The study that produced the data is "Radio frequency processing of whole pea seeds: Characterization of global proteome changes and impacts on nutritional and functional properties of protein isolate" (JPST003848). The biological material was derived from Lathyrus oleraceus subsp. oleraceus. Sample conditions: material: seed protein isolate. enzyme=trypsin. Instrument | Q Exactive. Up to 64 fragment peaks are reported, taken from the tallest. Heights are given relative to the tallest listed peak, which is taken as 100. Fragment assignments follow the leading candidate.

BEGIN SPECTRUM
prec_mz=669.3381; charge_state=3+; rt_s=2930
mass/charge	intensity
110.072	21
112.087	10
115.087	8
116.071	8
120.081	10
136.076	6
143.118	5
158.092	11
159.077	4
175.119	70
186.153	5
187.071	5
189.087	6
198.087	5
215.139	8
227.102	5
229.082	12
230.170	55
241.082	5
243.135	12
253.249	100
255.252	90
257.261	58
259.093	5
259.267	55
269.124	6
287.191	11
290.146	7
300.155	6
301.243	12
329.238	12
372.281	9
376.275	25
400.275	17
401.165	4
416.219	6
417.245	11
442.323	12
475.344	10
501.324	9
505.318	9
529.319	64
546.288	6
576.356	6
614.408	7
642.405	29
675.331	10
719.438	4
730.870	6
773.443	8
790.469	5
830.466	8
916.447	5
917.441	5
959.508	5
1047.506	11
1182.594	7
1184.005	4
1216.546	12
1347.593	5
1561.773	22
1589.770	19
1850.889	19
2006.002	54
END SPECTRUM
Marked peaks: y1 +R at 175.119, y3 +LE at 417.245, y4 +E at 546.288, y5 +E at 675.331, y6++ +R at 416.219, y8 +SE at 1047.506, b1 +[TMT6plex]-G at 287.191, b2 +L at 400.275, b3 +E at 529.319, b4 +L at 642.405, b5 +M at 773.443, b6 +G at 830.466, b7 +E at 959.508, b11++ at 730.870, b12 +E at 1589.770, b14++ +LE at 916.447, y1-NH3 at 158.092, y10-NH3 at 1216.546, y11-NH3 at 1347.593, a2 at 372.281, a3 at 501.324, a4 at 614.408, a12 at 1561.773, precursor at 2006.002, R-NH3 immonium at 112.087, intact tag at 230.170
Matches:
  [TMT6plex]-GLELMGESEREELER	firm, 99%
Elemental formula: C80[13C]4H141N22[15N]O31S; Calculated mass: 2004.9989 Da; Precursor error: -3.2 ppm; Explained intensity: 45%; Cleavages seen: 12 of 14; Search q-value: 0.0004; From protein: Glabrous enhancer-binding protein-like DBD domain-containing protein (KIW84_053712, A0A9D4WS63); Species: Pisum sativum; Residues whose order the peaks leave open: S8-E9, L13-E14